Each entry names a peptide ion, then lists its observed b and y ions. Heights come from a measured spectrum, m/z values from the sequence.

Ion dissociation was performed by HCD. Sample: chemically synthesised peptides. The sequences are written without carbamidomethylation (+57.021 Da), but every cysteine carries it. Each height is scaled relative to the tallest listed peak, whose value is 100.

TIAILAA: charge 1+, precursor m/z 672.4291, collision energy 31
161.0921, 9 y2
215.1390, 15 b2
274.1761, 5 y3
286.1761, 100 b3
399.2602, 90 b4
512.3442, 14 b5
583.3813, 6 b6

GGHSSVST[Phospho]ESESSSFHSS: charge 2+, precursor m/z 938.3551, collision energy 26
252.1091, 51 b3
330.1408, 66 y3
339.1411, 60 b4
426.1732, 33 b5
525.2416, 100 b6
564.2413, 21 y5
612.2736, 21 b7
651.2733, 25 y6
738.3053, 42 y7
842.3177, 65 b16^2+
867.3479, 21 y8
881.3336, 84 y16^2+
885.8338, 96 b17^2+
954.3799, 51 y9
1083.4225, 39 y10
1351.4685, 36 y12
1450.5370, 31 y13
1537.5690, 32 y14
1624.6011, 24 y15

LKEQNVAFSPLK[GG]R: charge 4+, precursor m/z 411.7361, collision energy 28
175.1190, 9 y1
242.1863, 5 b2
307.1689, 8 b5^2+
314.2005, 91 y4^2+
356.7030, 7 b6^2+
357.7165, 34 y5^2+
371.2289, 3 b3
392.2216, 3 b7^2+
417.2568, 37 y2
431.2507, 8 y6^2+
466.7693, 4 y7^2+
499.2875, 7 b4
509.2718, 3 b9^2+
516.3035, 2 y8^2+
530.3409, 27 y3
613.3304, 31 b5
614.3402, 9 b11^2+
627.3937, 100 y4
712.3988, 12 b6
714.4257, 61 y5
783.4359, 11 b7
861.4941, 8 y6
930.5043, 3 b8
932.5312, 3 y7

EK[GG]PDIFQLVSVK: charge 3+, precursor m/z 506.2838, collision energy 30
147.1128, 24 y1
246.1812, 13 y2
333.2133, 48 y3
372.1878, 31 b2
410.7500, 10 y7^2+
422.7136, 4 b6^2+
432.2816, 52 y4
545.3657, 100 y5
573.3319, 10 y10^2+
584.2675, 12 b4
673.4243, 85 y6
697.3515, 78 b5
820.4927, 30 y7
844.4199, 14 b6
972.4785, 9 b7

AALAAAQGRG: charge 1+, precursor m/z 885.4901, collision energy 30
232.1404, 11 y2
256.1656, 46 b3
289.1619, 23 y3
327.2027, 73 b4
398.2398, 100 b5
417.2205, 17 y4
469.2769, 75 b6
488.2576, 15 y5
559.2947, 14 y6
597.3355, 22 b7
810.4581, 68 b9
814.4530, 10 y9

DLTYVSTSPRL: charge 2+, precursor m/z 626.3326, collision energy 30
132.1019, 3 y1
229.1183, 29 b2
330.1660, 29 b3
385.2558, 10 y3
472.2878, 11 y4
493.2293, 7 b4
573.3355, 19 y5
592.2977, 4 b5
660.3675, 100 y6
759.4359, 68 y7
922.4993, 38 y8
1023.5469, 20 y9

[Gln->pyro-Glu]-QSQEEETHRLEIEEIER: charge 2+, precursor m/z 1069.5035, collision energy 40
175.1190, 100 y1
199.0713, 5 b2
304.1616, 12 y2
327.1299, 39 b3
417.2456, 31 y3
456.1725, 31 b4
546.2882, 27 y4
554.7363, 11 b9^2+
585.2151, 10 b5
593.8250, 2 y9^2+
611.2784, 6 b10^2+
662.3544, 12 y10^2+
675.3308, 11 y5
675.7997, 29 b11^2+
712.8782, 15 y11^2+
714.2577, 3 b6
732.3417, 8 b12^2+
777.3995, 12 y12^2+
788.4149, 24 y6
796.8630, 11 b13^2+
815.3054, 2 b7
841.9208, 9 y13^2+
861.3843, 9 b14^2+
917.4575, 18 y7
952.3643, 6 b8
1030.5415, 36 y8
1108.4653, 8 b9
1221.5494, 2 b10
1350.5920, 11 b11
1592.7188, 7 b13
1721.7614, 7 b14
1963.8879, 3 b16

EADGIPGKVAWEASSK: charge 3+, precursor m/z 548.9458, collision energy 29
147.1128, 2 y1
201.0870, 2 b2
234.1448, 2 y2
321.1768, 2 y3
373.1354, 1 b4
392.2140, 3 y4
503.2718, 3 y9^2+
521.2566, 4 y5
531.7825, 4 y10^2+
580.3090, 100 y11^2+
636.8510, 2 y12^2+
665.3617, 3 y13^2+
707.3359, 6 y6
722.8752, 7 y14^2+
758.3937, 2 y15^2+
768.3887, 1 b8
778.3730, 9 y7
877.4414, 6 y8
1062.5579, 2 y10
1159.6106, 2 y11

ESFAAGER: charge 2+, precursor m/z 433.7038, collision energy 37
175.1190, 45 y1
217.0819, 7 b2
304.1616, 4 y2
361.1830, 50 y3
432.2201, 100 y4
503.2572, 92 y5
650.3256, 29 y6
737.3577, 9 y7